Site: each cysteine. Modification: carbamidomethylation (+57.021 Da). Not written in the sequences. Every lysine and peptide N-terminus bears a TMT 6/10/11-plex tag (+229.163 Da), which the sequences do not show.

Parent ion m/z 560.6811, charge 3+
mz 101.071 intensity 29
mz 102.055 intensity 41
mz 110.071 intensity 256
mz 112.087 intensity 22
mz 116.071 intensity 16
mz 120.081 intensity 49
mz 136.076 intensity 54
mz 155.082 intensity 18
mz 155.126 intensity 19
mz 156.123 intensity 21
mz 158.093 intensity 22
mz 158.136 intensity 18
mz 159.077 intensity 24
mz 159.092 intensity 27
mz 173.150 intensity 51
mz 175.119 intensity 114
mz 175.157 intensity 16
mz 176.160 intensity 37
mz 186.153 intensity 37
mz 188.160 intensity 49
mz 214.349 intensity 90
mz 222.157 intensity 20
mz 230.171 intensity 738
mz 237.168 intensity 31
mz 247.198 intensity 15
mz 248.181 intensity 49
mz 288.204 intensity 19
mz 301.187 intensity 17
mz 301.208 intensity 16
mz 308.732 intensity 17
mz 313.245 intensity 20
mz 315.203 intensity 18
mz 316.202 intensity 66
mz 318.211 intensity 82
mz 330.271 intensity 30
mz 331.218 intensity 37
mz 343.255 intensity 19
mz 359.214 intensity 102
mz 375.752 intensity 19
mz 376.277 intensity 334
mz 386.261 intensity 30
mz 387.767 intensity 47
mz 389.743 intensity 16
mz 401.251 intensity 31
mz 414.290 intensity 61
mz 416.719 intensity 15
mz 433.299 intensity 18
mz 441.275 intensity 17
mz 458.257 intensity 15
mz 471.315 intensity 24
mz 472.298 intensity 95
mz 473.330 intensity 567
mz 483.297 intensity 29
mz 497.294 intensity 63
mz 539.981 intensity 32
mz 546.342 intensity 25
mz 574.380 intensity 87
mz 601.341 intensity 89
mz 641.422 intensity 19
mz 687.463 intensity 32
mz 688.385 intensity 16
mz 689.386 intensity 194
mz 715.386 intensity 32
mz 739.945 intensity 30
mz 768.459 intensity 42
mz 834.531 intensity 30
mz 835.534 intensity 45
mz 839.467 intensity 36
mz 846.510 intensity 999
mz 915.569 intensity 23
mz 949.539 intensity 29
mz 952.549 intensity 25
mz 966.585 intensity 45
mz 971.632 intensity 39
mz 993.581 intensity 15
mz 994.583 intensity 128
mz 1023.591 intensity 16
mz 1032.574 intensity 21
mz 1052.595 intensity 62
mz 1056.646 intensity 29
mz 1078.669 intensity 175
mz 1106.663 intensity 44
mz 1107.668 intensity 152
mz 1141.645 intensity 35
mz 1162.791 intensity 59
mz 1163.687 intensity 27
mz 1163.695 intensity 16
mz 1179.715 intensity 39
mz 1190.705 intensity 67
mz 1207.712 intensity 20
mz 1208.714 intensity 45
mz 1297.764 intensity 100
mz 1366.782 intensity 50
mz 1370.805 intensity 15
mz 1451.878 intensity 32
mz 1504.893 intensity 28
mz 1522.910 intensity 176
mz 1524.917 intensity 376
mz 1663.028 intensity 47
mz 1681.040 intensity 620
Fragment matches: y1 +K at 376.277, y2 +P at 473.330, y2++ at 237.168, y3 +T at 574.380, y4 +L at 687.463, y5 +F at 834.531, b4 at 846.510, b5 +F at 993.581, b5++ at 497.294, b6 +L at 1106.663, b7 +T at 1207.712, a6 at 1078.669, a7 at 1179.715, imm. F at 120.081, cleaved tag at 230.171
Peptide: GKSDFLTPK
Assignment confidence: high, 99%
Also possible: n/a
Modified residues: only the fixed ones | Monoisotopic mass: 1679.0226 Da | Precursor error: -0.7 ppm | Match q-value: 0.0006 | Protein: DNA/RNA-binding protein KIN17 (KIN, O60870) | Residues: 2-10 | Species: Homo sapiens | Precursor neutral mass: 1679.021 Da

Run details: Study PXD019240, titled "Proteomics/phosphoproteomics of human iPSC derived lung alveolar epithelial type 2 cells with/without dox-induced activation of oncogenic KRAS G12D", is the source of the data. The analysed material came from Homo sapiens. Recorded for this sample: strain: iPSC line with NKX2-1 GFP and SFTPC tdTomato reporters; material: iPSC-derived alveolar epithelial type 2 cells; genotype: doxycycline-inducible KRAS G12D in AAVS1; extract: whole proteome; tmt mix: doxycycline vs vehicle. Digest: trypsin. Mass spectrometer: Q Exactive HF-X. Processing: isotope clusters collapsed and converted to charge 1; other peaks left as measured.